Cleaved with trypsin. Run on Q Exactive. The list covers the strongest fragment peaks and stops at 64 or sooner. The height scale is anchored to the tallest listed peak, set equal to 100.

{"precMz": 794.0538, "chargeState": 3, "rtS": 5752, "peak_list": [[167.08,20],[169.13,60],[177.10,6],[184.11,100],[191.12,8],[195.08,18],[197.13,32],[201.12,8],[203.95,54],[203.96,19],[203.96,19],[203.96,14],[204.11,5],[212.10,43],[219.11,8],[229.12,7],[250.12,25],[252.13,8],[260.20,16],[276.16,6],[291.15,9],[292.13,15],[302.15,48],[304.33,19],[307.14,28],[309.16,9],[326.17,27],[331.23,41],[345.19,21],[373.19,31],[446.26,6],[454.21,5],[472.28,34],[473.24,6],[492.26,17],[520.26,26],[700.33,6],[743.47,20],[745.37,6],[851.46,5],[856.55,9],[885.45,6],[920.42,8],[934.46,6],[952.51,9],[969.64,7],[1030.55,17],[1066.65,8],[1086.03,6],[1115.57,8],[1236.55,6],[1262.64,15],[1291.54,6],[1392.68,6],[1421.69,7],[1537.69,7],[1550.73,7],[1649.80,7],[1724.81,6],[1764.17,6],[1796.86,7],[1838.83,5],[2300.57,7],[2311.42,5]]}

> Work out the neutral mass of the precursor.
The expression (m/z − 1.00728) × 3 evaluates to 2379.140 Da.

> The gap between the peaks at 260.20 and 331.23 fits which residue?
The match is alanine (A): gap 71.03, residue mass 71.04.

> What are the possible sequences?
{"NPPGFAFVEFEDLRDAEDAIK": "99%"}

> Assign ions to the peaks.
260.20 [y2] | 331.23 [y3] | 446.26 [y4] | 1030.55 [y9] | 1421.69 [y12] | 1550.73 [y13] | 1649.80 [y14] | 1796.86 [y15] | 934.46 [y16^2] | 212.10 [b2] | 309.16 [b3] | 195.08 [b2-NH3] | 291.15 [b3-H2O] | 292.13 [b3-NH3] | 184.11 [a2] | 252.13 [int. PPG] | 302.15 [int. PGF] | 373.19 [int. PGFA] | 520.26 [int. PGFAF]

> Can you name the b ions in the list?
b2 and b3.

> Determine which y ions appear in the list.
y2, y3, y4, y9, y12, y13, y14, y15 and y16.

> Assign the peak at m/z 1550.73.
m/z 1550.73 corresponds to y13, i.e. the last 13 residues (EFEDLRDAEDAIK), charge 1+.